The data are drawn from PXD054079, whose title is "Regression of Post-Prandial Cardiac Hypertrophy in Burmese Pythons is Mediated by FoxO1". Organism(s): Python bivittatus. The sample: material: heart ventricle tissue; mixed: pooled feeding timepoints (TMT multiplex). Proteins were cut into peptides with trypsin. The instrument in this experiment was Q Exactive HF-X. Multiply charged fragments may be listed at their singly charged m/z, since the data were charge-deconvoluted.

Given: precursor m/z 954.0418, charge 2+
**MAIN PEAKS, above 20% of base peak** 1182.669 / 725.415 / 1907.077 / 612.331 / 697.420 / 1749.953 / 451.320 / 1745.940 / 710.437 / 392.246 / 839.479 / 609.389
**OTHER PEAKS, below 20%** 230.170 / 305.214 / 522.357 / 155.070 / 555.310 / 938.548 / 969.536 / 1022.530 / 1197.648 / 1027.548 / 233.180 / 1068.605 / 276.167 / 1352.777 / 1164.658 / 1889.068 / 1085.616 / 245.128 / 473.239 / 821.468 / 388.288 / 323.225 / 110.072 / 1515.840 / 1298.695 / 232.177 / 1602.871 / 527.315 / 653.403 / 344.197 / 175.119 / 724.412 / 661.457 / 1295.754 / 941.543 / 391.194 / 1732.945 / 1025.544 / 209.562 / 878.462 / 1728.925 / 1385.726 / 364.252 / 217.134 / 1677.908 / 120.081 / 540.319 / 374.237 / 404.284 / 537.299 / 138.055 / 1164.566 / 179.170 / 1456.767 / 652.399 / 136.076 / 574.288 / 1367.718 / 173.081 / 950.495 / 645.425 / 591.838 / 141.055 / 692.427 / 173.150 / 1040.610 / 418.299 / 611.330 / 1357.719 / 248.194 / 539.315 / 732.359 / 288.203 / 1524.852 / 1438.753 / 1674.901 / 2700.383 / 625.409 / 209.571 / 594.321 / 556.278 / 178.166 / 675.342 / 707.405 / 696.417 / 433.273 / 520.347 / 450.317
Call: (+304.21)-SYGIPFVETSAK(+304.21)
Certainty: 0.99
Chemical formula: C76[13C]14H141N15[15N]4O25
Calculated mass: 1906.0697 Da
Mass error: -0.3 ppm
Source protein: small monomeric GTPase (LOC103056809, A0A9F3W2D2)
Protein's organism: Python bivittatus
Measured neutral mass: 1906.069 Da
Order taken from the database: none
Explained peaks: immonium F (120.081), immonium Y (136.076), int PF-CO (217.134), int PF (245.128), cleaved tag (305.214), int PFV (344.197), a1 (364.252), b1 (392.246), y1 (451.320), int PFVE (473.239), y2 (522.357), a2 (527.315), b2-H2O (537.299), b2 (555.310), int PFVET (574.288), y8++ (591.838), b3-H2O (594.321), y3 (609.389), b3 (612.331), y4-H2O (692.427), a4 (697.420), b4-H2O (707.405), y4 (710.437), b4 (725.415), y5-H2O (821.468), y5 (839.479), y6 (938.548), a6 (941.543), b6 (969.536), a7 (1040.610), b7 (1068.605), y7 (1085.616), y8-H2O (1164.658), y8 (1182.669), b8 (1197.648), y9 (1295.754), b9 (1298.695), y10 (1352.777), b10-H2O (1367.718), b10 (1385.726), b11-H2O (1438.753), b11 (1456.767), y11 (1515.840), parent (1907.077)